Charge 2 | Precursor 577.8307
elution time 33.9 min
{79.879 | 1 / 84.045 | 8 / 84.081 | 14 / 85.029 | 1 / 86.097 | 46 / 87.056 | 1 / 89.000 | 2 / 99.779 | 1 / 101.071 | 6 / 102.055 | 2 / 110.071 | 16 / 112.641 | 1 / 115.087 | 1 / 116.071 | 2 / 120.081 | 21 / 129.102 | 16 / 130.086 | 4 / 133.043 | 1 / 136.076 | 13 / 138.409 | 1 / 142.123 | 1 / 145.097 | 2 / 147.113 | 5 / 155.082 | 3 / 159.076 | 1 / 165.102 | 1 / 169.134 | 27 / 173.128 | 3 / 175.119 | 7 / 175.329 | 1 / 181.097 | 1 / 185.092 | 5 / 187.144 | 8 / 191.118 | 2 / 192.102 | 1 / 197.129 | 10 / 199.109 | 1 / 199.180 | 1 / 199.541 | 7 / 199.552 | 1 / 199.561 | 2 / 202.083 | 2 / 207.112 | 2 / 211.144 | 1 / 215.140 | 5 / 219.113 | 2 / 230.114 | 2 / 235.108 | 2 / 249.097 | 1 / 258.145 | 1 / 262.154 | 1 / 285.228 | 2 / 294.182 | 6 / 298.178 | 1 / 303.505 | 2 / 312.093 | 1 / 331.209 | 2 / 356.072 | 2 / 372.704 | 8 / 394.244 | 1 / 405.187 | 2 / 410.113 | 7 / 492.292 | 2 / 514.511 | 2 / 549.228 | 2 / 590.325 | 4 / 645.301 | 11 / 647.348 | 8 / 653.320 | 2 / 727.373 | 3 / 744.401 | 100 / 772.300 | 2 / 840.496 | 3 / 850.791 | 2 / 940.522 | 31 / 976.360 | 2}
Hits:
  ITPVPGSAVTGR (confidence 0.90)
Formula: C50H87N15O16; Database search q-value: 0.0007; Order taken from the database: I1-T2, P3-V4, S7-G11
Labelled peaks:
y8: 744.40
imm(L/I): 86.10
y10: 940.52
b2-H2O: 197.13
y7: 647.35
a2: 187.14
y8++: 372.70
y1: 175.12
b3-H2O: 294.18
b2: 215.14
y6: 590.33
y8-NH3: 727.37
int. PG: 155.08
int. SA: 159.08
int. TPV: 298.18
int. SAV: 258.15
int. TP: 199.11
int. TP-H2O: 181.10

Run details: The sample is from Schistosoma mansoni. Sample details: material: esophageal fragment; time: adult, 45 days after mouse infection. Digestion protease: trypsin.